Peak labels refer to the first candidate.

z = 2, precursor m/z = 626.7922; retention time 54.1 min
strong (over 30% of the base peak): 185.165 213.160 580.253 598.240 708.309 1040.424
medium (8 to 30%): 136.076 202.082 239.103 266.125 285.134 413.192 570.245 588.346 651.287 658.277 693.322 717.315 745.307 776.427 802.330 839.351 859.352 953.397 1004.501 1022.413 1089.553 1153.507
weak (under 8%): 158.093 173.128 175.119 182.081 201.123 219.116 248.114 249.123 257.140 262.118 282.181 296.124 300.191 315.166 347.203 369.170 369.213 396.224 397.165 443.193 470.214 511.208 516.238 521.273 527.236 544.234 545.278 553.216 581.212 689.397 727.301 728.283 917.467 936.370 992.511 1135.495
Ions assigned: 182.081 -> y1 +Y; 239.103 -> y2 +G; 296.124 -> y3 +G; 443.193 -> y4 +F; 580.253 -> y5 +H; 651.287 -> y6 +A; 708.309 -> y7 +G; 839.351 -> y8 +M; 953.397 -> y9 +N; 1040.424 -> y10 +S; 1153.507 -> y11 +L; 213.160 -> b2 +VL; 300.191 -> b3 +S; 545.278 -> b5 +NM; 936.370 -> y9-NH3; 1022.413 -> y10-H2O; 1135.495 -> y11-H2O; 282.181 -> b3-H2O; 396.224 -> b4-H2O; 185.165 -> a2; 173.128 -> int(LS-CO); 201.123 -> int(LS); 202.082 -> int(SN); 257.140 -> int(HF-CO); 262.118 -> int(FGG); 266.125 -> int(GAH); 285.134 -> int(HF); 315.166 -> int(LSN); 397.165 -> int(MGAH); 413.192 -> int(GAHF); 136.076 -> Y immonium
Proposed peptides:
#1 VLSNMGAHFGGY 99%
PTMs: none; Elemental formula: C56H81N15O16S; Mass error: -0.6 ppm; Bonds covered: 11 of 11; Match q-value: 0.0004; Order not fixed by the main ion series: none

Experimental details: Sample organism: Mus musculus. Conditions of this sample: material: soleus muscle fiber sarcoplasm, laser-microdissected; extract: tryptic digest. Proteolytic enzyme: trypsin. The spectra were recorded on Q Exactive.